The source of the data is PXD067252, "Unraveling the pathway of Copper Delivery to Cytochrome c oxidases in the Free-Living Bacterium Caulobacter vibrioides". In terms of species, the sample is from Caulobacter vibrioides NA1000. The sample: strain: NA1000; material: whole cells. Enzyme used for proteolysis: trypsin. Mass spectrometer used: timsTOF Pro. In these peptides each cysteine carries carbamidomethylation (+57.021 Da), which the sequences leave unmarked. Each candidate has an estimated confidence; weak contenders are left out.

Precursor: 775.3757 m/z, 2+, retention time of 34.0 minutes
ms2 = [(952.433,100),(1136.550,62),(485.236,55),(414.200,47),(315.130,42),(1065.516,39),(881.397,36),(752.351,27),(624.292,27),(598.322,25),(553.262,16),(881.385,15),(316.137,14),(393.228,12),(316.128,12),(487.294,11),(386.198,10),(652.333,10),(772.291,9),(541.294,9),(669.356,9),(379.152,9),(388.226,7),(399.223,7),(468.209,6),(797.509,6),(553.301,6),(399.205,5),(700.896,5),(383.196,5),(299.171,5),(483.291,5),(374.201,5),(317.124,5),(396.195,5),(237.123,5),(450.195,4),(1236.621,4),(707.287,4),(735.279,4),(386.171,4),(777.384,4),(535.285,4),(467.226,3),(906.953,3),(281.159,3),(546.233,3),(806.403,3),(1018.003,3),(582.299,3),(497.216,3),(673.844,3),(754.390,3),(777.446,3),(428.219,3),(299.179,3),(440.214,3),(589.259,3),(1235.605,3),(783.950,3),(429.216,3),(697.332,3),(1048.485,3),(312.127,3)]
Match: DAQVALAEQACFAR, 0.99
Modified residues: only the fixed ones
Formula: C65H104N20O22S
Cleavages seen: 9 of 13
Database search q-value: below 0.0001
Protein: Glucans biosynthesis glucosyltransferase H (opgH, B8GX72)
Protein positions: 189-202
Species: Caulobacter vibrioides
Order not shown by the fragments: D1-Q3, F12-R14
Fragment assignments:
- y3, 393.228
- y4, 553.262
- y5, 624.292
- y6, 752.351
- y7, 881.397
- y8, 952.433
- y9, 1065.516
- y10, 1136.550
- y11, 1235.605
- b3, 315.130
- b4, 414.200
- b5, 485.236
- b6, 598.322
- b7, 669.356
- y9-NH3, 1048.485
- b4-H2O, 396.195
- b5-H2O, 467.226
- b5-NH3, 468.209
- b7-NH3, 652.333
- int. AQV, 299.171